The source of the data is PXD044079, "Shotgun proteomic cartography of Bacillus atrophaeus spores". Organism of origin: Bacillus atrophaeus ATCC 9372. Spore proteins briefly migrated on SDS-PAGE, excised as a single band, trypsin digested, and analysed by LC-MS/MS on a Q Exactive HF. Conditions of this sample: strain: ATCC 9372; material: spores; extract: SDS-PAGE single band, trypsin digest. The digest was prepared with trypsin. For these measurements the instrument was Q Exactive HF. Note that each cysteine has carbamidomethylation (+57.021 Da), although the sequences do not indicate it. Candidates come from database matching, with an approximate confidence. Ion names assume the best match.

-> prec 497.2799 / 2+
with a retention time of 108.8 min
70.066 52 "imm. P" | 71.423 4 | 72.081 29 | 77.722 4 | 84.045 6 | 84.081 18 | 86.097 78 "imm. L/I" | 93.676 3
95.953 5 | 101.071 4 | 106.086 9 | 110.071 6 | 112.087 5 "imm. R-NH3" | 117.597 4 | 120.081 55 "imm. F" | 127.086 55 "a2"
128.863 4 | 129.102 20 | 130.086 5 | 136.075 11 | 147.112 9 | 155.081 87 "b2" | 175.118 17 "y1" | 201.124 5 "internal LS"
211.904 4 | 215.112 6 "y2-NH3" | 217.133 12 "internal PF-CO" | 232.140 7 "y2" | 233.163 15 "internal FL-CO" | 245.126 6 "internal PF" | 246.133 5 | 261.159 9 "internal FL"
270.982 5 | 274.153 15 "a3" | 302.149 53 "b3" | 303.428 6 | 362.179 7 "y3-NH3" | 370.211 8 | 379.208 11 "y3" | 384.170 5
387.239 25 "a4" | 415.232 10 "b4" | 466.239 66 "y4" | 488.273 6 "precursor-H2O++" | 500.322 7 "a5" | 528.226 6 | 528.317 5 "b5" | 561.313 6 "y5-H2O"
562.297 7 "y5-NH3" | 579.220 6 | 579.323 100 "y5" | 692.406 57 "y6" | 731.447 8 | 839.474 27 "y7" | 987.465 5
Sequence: GPFLLSFGR
Assignment confidence: high, 99%
PTMs: none
Calculated monoisotopic mass: 992.5444 Da
Precursor mass error: +0.9 ppm
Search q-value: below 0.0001
Observed mass: 992.545 Da